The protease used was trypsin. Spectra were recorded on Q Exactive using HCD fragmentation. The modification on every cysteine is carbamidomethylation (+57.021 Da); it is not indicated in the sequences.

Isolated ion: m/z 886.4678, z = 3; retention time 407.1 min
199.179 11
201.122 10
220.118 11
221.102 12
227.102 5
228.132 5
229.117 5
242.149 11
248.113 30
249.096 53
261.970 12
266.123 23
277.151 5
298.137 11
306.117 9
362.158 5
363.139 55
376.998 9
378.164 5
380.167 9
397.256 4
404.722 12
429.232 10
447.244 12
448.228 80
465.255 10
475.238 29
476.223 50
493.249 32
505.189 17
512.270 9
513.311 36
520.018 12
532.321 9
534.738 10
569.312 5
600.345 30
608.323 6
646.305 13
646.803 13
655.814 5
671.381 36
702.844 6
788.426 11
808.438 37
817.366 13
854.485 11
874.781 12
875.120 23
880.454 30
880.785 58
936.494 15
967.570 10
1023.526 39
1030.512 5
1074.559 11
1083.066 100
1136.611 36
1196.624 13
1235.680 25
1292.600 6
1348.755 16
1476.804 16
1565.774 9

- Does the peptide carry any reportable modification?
  No modification to report.

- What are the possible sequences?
  QHGGIPEYDALQIVLSQHASPQLR (99%)

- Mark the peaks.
  201.122 internal-LS | 227.102 internal-PE | 228.132 internal-GGI | 242.149 internal-LQ | 248.113 b(2)-18 | 249.096 b(2)-17 | 266.123 b(2) | 306.117 b(3)-17 | 362.158 b(4)-18 | 363.139 b(4)-17 | 380.167 b(4) | 404.722 y(7)^2+ | 465.255 a(5) | 475.238 b(5)-18 | 476.223 b(5)-17 | 493.249 b(5) | 505.189 internal-PEYD | 512.270 y(9)^2+ | 513.311 y(4) | 534.738 b(10)^2+ | 600.345 y(5) | 646.305 b(12)-18^2+ | 646.803 b(12)-18^2+ M+1 | 671.381 y(6) | 702.844 b(13)-18^2+ | 808.438 y(7) | 880.454 prec-18^3+ | 880.785 prec-17^3+ | 936.494 y(8) | 1023.526 y(9) | 1074.559 y(19)-17^2+ | 1083.066 y(19)^2+ | 1136.611 y(10) | 1196.624 y(22)^2+ | 1235.680 y(11) | 1348.755 y(12)

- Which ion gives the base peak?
  Assignment for m/z 1083.066: y(19)^2+, i.e. the last 19 residues (PEYDALQIVLSQHASPQLR), charge 2+.

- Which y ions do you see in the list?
  y4, y5, y6, y7, y8, y9, y10, y11, y12, y19 and y22.

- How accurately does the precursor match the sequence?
  The calculated m/z is 886.4647, so the error is +3.5 ppm.

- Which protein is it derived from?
  Methyltransferase domain-containing protein (TRIADDRAFT_56143, B3RXA8, Trichoplax adhaerens), residues 336 to 359 (other genes whose proteins hold it: 1).